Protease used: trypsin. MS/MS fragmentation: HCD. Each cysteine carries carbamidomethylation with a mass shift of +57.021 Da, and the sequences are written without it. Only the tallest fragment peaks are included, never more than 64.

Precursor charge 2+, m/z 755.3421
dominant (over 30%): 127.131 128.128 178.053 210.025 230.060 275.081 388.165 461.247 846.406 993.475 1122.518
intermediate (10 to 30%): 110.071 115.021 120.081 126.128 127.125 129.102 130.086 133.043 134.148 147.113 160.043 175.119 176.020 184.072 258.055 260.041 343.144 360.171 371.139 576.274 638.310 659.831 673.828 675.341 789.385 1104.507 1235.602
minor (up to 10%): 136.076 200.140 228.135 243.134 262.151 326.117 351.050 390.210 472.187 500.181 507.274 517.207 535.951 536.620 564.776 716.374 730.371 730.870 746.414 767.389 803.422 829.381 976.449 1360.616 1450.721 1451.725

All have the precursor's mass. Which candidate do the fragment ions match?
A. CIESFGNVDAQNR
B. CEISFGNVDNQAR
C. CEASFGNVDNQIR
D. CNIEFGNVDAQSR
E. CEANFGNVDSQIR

Candidate D. Matching the b and y ions to the spectrum gives 1 for A, 1 for B, 1 for C, 14 for D and 1 for E.

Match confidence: high, 99%
Explained peaks:
275.081,b2
993.475,y9
1122.518,y10
846.406,y8
461.247,y4
388.165,b3
1235.602,y11
133.043,a1
175.119,y1
258.055,b2-17
576.274,y5
1104.507,y10-18
675.341,y6
120.081,immonium F
789.385,y7
360.171,a3
371.139,b3-17
976.449,y9-17
390.210,y3
262.151,y2
500.181,b4-17
200.140,int NI-28
829.381,y8-17
517.207,b4
228.135,int NI
243.134,int IE